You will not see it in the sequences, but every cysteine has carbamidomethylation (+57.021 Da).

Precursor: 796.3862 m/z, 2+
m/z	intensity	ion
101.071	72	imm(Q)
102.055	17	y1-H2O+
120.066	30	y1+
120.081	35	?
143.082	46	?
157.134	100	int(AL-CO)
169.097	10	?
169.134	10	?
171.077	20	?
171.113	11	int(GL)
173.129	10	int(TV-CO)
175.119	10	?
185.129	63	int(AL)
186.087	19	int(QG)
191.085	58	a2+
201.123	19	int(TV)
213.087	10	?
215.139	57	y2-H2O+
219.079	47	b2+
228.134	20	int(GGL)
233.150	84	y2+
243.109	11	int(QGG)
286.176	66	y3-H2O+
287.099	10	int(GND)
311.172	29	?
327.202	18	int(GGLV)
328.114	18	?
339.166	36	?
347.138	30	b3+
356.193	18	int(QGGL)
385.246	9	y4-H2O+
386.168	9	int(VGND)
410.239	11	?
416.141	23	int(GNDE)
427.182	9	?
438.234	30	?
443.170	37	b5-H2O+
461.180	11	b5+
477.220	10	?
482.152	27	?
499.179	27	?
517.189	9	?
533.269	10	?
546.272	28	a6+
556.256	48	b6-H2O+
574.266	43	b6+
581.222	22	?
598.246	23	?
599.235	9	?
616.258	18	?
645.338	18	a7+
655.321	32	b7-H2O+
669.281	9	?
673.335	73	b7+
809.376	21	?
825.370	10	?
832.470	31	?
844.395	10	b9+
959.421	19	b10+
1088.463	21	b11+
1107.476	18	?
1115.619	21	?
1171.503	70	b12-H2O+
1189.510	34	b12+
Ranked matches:
#1 SMQGGLVGNDETVALT, probability 0.99
Calculated mass: 1590.7559 Da
Matched intensity: 70%
Bonds covered: 11 of 15
Neutral mass: 1590.758 Da

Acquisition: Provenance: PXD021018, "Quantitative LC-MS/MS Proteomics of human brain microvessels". Organism of origin: Homo sapiens. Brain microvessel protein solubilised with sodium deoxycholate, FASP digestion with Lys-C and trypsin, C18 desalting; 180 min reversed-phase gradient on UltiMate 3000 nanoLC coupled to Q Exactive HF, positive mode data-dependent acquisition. Sample details: material: brain microvessels; extract: tryptic peptides (FASP). Proteolysis: trypsin. Spectra from Q Exactive HF, fragmentation method HCD.